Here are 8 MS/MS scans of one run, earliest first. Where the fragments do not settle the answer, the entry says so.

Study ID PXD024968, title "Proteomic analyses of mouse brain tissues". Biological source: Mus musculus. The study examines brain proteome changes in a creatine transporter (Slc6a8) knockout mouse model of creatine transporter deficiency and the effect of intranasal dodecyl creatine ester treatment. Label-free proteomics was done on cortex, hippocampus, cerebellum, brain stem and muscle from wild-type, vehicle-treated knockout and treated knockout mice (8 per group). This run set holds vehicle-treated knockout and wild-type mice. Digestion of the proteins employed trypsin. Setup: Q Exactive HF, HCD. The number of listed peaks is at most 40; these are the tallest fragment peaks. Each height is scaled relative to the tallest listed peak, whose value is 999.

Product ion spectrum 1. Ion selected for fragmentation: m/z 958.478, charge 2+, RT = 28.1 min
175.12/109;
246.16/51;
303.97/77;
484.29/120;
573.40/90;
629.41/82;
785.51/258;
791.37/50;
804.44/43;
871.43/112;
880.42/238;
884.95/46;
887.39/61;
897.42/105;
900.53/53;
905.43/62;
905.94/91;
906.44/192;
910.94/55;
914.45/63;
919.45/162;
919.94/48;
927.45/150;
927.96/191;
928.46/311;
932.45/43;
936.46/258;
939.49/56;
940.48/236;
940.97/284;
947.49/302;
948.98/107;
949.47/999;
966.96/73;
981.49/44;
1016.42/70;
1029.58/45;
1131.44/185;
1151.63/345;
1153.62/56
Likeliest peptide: ELTYQTEEDRKNVLR and a sodium ion in place of a proton (+21.982 Da), position not fixed by the fragments
How sure: 0.40
Peaks accounted for:
175.12,y1
484.29,y4-NH3
629.41,y5
785.51,y6
871.43,b14(2+)
887.39,b7
900.53,y7
949.47,prec-H2O(2+)
1016.42,b8
1029.58,y8
1131.44,b9

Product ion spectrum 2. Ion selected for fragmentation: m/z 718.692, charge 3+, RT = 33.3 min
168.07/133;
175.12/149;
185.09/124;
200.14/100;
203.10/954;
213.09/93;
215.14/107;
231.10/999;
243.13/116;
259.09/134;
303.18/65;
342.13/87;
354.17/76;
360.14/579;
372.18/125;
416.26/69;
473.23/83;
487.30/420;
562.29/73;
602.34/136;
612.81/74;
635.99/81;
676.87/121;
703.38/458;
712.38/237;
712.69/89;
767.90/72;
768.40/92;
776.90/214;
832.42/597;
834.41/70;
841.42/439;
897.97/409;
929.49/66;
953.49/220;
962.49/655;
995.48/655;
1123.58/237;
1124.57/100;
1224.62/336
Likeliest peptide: ETELELREQLDM[+15.9949]AGARVR and a sodium ion in place of a proton (+21.982 Da), position not fixed by the fragments
How sure: 0.40
Peaks accounted for:
175.12,y1
203.10,a2
213.09,b2-H2O
215.14,internal EL-CO
231.10,b2
243.13,internal EL
342.13,b3-H2O
354.17,internal ELE-H2O
360.14,b3
372.18,internal ELE
473.23,b4
712.69,prec-H2O(3+)
767.90,y13-H2O(2+)
768.40,y13-H2O(2+) M+1
776.90,y13(2+)
832.42,y14-H2O(2+)
841.42,y14(2+)
897.97,y15(2+)
953.49,y16-H2O(2+)
962.49,y16(2+)

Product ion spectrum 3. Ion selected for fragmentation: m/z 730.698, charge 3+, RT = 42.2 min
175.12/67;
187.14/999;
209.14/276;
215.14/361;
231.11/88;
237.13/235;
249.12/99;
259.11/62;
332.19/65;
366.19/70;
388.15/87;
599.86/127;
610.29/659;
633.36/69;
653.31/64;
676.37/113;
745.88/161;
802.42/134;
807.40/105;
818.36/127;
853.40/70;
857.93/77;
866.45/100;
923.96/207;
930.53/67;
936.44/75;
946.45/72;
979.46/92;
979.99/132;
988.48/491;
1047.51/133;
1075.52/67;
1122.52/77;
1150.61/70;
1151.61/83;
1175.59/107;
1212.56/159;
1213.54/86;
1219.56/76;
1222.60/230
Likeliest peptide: TLEDQLSEVKTKEEEQQR
How sure: 0.85
Formula: C90H152N26O37; Matched intensity: 52%
Peaks accounted for:
175.12,y1
187.14,a2
215.14,b2
745.88,y12(2+)
802.42,y13(2+)
807.40,b14-NH3(2+)
818.36,y6
857.93,y14-NH3(2+)
866.45,y14(2+)
923.96,y15(2+)
946.45,y7
979.46,y16-H2O(2+)
979.99,y16-NH3(2+)
988.48,y16(2+)
1047.51,y8
1175.59,y9

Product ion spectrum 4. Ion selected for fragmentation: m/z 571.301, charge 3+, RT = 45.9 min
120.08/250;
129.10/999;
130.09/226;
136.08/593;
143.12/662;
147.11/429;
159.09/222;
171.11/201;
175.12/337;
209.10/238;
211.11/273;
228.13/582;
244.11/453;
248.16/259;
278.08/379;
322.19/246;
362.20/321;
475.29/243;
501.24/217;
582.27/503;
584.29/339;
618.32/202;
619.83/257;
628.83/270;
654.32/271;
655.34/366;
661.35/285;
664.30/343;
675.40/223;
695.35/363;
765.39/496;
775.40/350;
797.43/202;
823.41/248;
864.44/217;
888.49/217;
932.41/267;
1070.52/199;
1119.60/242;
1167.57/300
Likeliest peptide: AHIMEIQLNGGTVAEK at M+1
How sure: 0.99
Formula: C73H123N21O24S; Matched intensity: 31%; From protein: Large ribosomal subunit protein uL3-like (Rpl3l, E9PWZ3)
Peaks accounted for:
129.10,y1-H2O
130.09,y1-NH3
147.11,y1
209.10,b2
322.19,b3
582.27,b5
661.35,y7
695.35,b6
775.40,y8
823.41,b7
888.49,y9

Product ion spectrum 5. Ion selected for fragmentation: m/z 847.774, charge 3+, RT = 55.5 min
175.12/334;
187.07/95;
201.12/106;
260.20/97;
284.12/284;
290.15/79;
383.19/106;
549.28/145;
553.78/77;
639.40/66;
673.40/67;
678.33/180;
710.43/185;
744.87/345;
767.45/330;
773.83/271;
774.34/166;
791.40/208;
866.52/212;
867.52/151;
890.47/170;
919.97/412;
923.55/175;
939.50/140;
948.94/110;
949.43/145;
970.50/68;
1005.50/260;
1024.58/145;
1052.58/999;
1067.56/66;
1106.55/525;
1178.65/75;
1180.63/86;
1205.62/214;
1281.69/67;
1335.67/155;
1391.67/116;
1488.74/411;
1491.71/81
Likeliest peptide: VRAVNVAGVGEPGEVTDVIEMKDR at M+1
How sure: 0.99
Formula: C107H182N32O37S; Matched intensity: 71%; From protein: Titin (Ttn, A2ASS6)
Peaks accounted for:
175.12,y1
187.07,internal GE
201.12,internal VT
284.12,internal GEP
290.15,y2
383.19,internal VGEP
549.28,y4
553.78,y9(2+)
639.40,b6
678.33,y5
710.43,b7
744.87,y13(2+)
767.45,b8
791.40,y6
866.52,b9
890.47,y7
923.55,b10
1005.50,y8
1052.58,b11
1106.55,y9
1205.62,y10
1391.67,y12
1488.74,y13

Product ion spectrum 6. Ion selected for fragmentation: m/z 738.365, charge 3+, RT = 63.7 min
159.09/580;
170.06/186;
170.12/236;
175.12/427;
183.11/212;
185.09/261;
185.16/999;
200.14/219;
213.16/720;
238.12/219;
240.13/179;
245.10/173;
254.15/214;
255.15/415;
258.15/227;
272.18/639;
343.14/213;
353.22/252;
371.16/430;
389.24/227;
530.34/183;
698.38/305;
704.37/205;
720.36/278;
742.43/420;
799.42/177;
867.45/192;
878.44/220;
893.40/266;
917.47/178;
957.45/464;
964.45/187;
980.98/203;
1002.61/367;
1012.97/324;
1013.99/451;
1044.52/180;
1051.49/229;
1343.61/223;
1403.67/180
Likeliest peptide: WLKDDVLYETETPPDLEK with a sodium ion in place of a proton (+21.982 Da) (unlocalised)
How sure: 0.40
Peaks accounted for:
159.09,imm(W)
258.15,y2-H2O
272.18,a2
389.24,y3
698.38,y6
799.42,y7
893.40,y15(2+)
957.45,y16(2+)
1013.99,y17(2+)
1051.49,y9
1343.61,y11

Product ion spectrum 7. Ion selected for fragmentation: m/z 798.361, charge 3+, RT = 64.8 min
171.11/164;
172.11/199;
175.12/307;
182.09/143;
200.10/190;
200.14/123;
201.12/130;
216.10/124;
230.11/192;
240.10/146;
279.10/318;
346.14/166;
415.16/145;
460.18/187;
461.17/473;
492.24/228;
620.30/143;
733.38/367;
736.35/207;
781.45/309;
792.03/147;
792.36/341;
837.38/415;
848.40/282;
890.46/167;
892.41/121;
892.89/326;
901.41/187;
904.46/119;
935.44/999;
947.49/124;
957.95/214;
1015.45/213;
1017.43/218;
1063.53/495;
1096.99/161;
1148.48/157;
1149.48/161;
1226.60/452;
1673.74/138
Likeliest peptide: QAYDLQSDNMYKSDLQWMR at M+1
How sure: 0.99
Formula: C103H154N28O34S2; Matched intensity: 82%; From protein: Nebulin (Neb, A0A571BF58)
Peaks accounted for:
172.11,a2
175.12,y1
182.09,b2-H2O
200.10,b2
216.10,internal QS
279.10,internal YD
346.14,b3-NH3
460.18,b4-H2O
461.17,b4-NH3
492.24,y3
620.30,y4
733.38,y5
736.35,y11(2+)
792.03,prec-H2O(3+)
792.36,prec-NH3(3+)
837.38,y13(2+)
848.40,y6
892.89,y14-NH3(2+)
901.41,y14(2+)
935.44,y7
957.95,y15(2+)
1015.45,y16(2+)
1017.43,b9-H2O
1063.53,y8
1096.99,y17(2+)
1148.48,b10-H2O
1149.48,b10-H2O M+1
1226.60,y9
1673.74,y13

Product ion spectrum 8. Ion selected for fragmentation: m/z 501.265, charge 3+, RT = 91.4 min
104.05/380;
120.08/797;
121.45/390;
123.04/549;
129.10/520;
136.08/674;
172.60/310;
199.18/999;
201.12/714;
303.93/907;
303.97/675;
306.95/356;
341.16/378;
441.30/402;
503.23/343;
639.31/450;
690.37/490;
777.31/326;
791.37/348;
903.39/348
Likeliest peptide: KKDFEYSQLQSK at M+1
How sure: 0.50
Peaks accounted for:
120.08,imm(F)
129.10,b2(2+)
136.08,imm(Y)
172.60,y3-H2O(2+)
690.37,y6